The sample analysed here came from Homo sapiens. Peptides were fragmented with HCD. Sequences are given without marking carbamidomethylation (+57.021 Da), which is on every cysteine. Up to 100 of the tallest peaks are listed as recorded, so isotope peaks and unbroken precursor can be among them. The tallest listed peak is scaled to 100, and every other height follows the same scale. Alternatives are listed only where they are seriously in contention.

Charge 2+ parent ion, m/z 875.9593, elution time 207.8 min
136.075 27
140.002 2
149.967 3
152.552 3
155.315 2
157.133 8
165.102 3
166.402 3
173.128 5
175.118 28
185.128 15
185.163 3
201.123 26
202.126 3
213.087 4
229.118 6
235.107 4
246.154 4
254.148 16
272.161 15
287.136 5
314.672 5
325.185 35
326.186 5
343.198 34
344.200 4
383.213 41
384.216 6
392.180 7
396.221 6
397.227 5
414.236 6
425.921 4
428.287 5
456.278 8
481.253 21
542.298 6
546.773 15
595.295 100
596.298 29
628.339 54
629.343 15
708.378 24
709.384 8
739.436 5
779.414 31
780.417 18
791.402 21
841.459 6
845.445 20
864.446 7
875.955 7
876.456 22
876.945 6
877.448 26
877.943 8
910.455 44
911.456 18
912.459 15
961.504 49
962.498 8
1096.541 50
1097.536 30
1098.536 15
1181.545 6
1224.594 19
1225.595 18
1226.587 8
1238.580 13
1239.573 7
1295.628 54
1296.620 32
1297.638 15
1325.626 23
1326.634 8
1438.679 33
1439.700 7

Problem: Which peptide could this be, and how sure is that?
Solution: {"ALSAIAQWMAIPDHAR": "99%"}

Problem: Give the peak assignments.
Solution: 157.133: a2 | 173.128: internal LS-28 | 175.118: y1 | 185.128: b2 | 201.123: internal LS | 202.126: internal LS iso1 | 213.087: internal PD | 246.154: y2 | 254.148: b3-18 | 272.161: b3 | 325.185: b4-18 | 326.186: b4-18 iso1 | 343.198: b4 | 344.200: b4 iso1 | 383.213: y3 | 384.216: y3 iso1 | 428.287: a5 | 456.278: b5 | 595.295: y5 | 596.298: y5 iso1 | 708.378: y6 | 709.384: y6 iso1 | 779.414: y7 | 780.417: y7 iso1 | 841.459: b8 | 875.955: parent^2+ | 910.455: y8 | 911.456: y8 iso1 | 912.459: y8 iso2 | 1096.541: y9 | 1097.536: y9 iso1 | 1098.536: y9 iso2 | 1224.594: y10 | 1225.595: y10 iso1 | 1295.628: y11 | 1296.620: y11 iso1

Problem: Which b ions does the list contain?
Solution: b2, b3, b4, b5 and b8.